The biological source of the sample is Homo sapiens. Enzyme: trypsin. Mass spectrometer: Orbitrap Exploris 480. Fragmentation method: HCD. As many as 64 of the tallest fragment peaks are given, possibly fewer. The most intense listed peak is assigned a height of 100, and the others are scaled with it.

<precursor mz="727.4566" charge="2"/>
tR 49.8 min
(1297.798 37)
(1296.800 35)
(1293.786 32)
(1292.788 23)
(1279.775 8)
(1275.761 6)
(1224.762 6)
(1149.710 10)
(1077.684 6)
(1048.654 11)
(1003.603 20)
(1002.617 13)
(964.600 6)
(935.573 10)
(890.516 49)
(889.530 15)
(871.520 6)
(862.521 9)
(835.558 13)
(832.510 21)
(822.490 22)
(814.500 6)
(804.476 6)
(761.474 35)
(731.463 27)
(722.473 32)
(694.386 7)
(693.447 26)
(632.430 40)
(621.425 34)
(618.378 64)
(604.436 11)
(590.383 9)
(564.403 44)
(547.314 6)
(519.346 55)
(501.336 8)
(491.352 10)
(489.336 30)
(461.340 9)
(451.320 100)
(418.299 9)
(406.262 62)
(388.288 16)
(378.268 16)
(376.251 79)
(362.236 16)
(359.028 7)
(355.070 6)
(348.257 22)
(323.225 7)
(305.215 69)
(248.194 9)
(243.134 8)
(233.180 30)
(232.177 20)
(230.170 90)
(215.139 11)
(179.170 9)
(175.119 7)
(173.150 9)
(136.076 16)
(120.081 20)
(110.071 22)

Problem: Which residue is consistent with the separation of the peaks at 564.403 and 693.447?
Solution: A gap of 129.044 fits glutamate (E), residue mass 129.043.

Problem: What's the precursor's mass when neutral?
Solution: The m/z less the proton mass (1.00728), all multiplied by 2, is 1452.899 Da.

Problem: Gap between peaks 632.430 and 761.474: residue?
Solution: Subtraction gives 129.044, which matches the residue mass of glutamate (E) (129.043).

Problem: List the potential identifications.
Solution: [+304.2071]-TLIEELK[+304.2071]
Est. probability: 0.85
Runners-up: [+304.2071]-TLLEEIK[+304.2071] (confidence 0.15)
The sequence fits with Ile and with Leu.

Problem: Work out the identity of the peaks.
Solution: [(451.320, "y1"), (305.215, "whole tag"), (406.262, "b1"), (519.346, "b2"), (890.516, "b5"), (564.403, "y2"), (632.430, "b3"), (761.474, "b4"), (693.447, "y3"), (822.490, "y4"), (1003.603, "b6"), (378.268, "a1"), (604.436, "a3"), (1048.654, "y6"), (935.573, "y5"), (491.352, "a2"), (862.521, "a5"), (501.336, "b2-H2O"), (804.476, "y4-H2O")]

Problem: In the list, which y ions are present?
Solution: y1, y2, y3, y4, y5 and y6.